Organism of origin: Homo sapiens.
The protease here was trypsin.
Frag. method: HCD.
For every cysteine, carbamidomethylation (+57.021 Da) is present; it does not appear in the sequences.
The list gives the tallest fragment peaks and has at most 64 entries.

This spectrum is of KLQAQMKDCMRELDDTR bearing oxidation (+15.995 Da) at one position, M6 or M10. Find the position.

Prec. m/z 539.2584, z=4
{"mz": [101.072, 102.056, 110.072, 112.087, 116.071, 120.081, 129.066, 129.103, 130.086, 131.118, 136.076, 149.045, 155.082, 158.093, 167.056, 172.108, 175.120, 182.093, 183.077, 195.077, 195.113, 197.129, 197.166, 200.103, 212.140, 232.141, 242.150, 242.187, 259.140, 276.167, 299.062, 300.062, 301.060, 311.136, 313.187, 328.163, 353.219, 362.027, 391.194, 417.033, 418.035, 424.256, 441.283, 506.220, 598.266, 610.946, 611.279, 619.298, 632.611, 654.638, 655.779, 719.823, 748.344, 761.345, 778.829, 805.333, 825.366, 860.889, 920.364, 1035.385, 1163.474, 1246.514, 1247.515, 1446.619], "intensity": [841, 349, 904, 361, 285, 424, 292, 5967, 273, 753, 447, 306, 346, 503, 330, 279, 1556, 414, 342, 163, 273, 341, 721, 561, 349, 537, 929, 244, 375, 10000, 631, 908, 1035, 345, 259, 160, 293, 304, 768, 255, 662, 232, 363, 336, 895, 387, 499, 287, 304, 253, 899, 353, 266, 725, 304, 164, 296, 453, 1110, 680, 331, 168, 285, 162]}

M6 is the modified position, so the peptide reads KLQAQM(+15.99)KDCMRELDDTR. The evidence from y9 2+ at 598.266, y10 2+ at 655.779 and y11 2+ at 719.823 fits M6 and not M10.

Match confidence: confident, 99%
Assignments: 175.12 y1; 276.17 y2; 391.19 y3; 506.22 y4; 748.34 y6; 598.27 y9 2+; 655.78 y10 2+; 719.82 y11 2+; 242.19 b2; 441.28 b4; 158.09 y1-NH3; 259.14 y2-NH3; 353.22 b3-NH3; 424.26 b4-NH3; 212.14 b4-H2O 2+; 313.19 int LQA; 328.16 int QAQ; 101.07 imm(Q); 102.06 imm(E); 112.09 imm(R-NH3)